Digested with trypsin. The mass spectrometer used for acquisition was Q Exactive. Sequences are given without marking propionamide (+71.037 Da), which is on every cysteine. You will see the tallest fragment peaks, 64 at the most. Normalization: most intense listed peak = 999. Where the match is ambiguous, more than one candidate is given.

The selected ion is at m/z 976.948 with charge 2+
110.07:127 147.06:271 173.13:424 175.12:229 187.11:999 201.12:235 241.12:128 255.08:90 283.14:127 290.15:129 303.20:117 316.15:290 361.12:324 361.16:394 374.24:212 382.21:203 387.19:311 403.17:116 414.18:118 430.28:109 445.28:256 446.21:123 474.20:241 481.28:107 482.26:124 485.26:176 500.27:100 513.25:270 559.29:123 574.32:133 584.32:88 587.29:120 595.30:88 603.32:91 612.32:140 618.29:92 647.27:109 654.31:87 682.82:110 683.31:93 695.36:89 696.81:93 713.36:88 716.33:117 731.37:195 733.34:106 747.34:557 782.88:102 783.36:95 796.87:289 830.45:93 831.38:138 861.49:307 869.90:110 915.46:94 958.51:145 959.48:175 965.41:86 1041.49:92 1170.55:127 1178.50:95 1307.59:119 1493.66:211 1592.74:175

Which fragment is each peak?
y2 +PA = 187.11, y3 +C = 361.16, y10 = 1178.50, b2 +TV = 201.12, b3 +D = 316.15, b4 +A = 387.19, b5 +L = 500.27, b9 = 1041.49, b10 +E = 1170.55, b11 +H = 1307.59, b11^2 = 654.31, b12^2 +G = 682.82, b13 +E = 1493.66, b13^2 = 747.34, b14 +V = 1592.74, b14^2 = 796.87, b5-H2O = 482.26, a2 = 173.13, internal EVC = 403.17, internal FHE = 414.18, immonium H = 110.07

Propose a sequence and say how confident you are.
TVDALQFHEEHGEVCPA
How sure: firm

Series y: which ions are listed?
y2, y3 and y10.

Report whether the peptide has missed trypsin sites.
There are none.

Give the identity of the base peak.
It is y2 at m/z 187.11: the last 2 residues (PA), charge 1+.